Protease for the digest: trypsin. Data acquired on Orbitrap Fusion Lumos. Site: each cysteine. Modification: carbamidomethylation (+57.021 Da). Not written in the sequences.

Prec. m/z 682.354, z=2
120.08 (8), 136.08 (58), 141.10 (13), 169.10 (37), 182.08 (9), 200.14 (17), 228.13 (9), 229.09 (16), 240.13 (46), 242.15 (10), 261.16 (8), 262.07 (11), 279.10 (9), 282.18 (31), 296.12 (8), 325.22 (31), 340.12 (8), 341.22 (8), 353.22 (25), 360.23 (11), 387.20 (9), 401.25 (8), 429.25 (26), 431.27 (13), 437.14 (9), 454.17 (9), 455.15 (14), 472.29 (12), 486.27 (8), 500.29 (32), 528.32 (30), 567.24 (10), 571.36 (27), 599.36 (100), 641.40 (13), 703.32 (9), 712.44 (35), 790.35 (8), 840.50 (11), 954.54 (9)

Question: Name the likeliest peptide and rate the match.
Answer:
  APAIFVIQNNNY | 99%

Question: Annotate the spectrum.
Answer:
120.08 → imm(F)
136.08 → imm(Y)
141.10 → a2
169.10 → b2
182.08 → y1
229.09 → internal NN
240.13 → b3
242.15 → internal IQ
261.16 → internal IF
279.10 → y2-17
282.18 → internal PAI
296.12 → y2
325.22 → a4
341.22 → internal VIQ
353.22 → b4
360.23 → internal IFV
429.25 → internal PAIF
431.27 → internal AIFV
472.29 → a5
500.29 → b5
528.32 → internal PAIFV
571.36 → a6
599.36 → b6
641.40 → internal PAIFVI
712.44 → b7
840.50 → b8
954.54 → b9

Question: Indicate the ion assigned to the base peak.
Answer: For m/z 599.36, the assignment is b6: the first 6 residues (APAIFV), charge 1+.

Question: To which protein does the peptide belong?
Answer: Pyruvate dehydrogenase E1 component subunit alpha (pdhA, P60089), residues 195 to 206.

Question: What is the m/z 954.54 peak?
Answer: Assignment for m/z 954.54: b9, i.e. the first 9 residues (APAIFVIQN), charge 1+.

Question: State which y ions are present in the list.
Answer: y1 and y2.